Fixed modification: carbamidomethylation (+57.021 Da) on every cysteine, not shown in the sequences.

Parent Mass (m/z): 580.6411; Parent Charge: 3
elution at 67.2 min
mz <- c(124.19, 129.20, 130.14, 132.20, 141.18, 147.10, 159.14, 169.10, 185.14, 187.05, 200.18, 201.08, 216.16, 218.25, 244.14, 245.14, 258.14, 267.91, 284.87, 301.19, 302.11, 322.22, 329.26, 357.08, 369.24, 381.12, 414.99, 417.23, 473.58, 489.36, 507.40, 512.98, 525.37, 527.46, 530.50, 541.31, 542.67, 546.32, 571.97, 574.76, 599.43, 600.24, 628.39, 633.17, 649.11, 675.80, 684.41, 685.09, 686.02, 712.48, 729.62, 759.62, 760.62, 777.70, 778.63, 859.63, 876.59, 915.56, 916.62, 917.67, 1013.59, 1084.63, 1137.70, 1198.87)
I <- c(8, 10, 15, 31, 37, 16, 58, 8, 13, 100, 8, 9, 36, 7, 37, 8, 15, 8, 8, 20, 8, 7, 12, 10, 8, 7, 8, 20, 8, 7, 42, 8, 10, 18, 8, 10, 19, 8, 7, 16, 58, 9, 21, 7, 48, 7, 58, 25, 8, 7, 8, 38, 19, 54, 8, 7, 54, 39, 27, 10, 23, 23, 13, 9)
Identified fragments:
147.10: y1 +K
218.25: y2 +A
417.23: y4 +AQ
530.50: y5 +L
301.19: y6^2 +A
729.62: y7 +Q
876.59: y8 +F
1013.59: y9 +H
507.40: y9^2
1084.63: y10 +A
542.67: y10^2
599.43: y11^2 +L
649.11: y12^2 +V
684.41: y13^2 +A
777.70: y15^2 +GE
187.05: b2 +GE
244.14: b3 +G
129.20: y1-H2O
130.14: y1-NH3
200.18: y2-H2O
201.08: y2-NH3
329.26: y3-NH3
712.48: y7-NH3
169.10: b2-H2O
159.14: a2
216.16: a3
628.39: a7
574.76: prec-H2O^3
Likeliest peptide: GEGEAVLAHFQALAQAK, confident, 99%
Mods: none
Chemical formula: C77H122N22O24
Calculated monoisotopic mass: 1738.9002 Da
Precursor error: +0.7 ppm
Share of listed intensity explained: 63%
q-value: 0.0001
Observed mass: 1738.901 Da
Residues the ladder does not order: G1-E2, A14-Q15

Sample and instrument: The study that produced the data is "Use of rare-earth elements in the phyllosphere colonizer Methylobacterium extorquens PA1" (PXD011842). The sample is from Methylorubrum extorquens PA1. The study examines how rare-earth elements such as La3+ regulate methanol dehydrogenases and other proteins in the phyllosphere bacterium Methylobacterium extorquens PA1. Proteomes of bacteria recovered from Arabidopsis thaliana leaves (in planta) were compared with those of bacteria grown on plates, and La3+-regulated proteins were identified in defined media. Cleavage enzyme: trypsin. Fragment spectra were generated by HCD and measured on Orbitrap Fusion. Fragment tolerance: 0.5 m/z.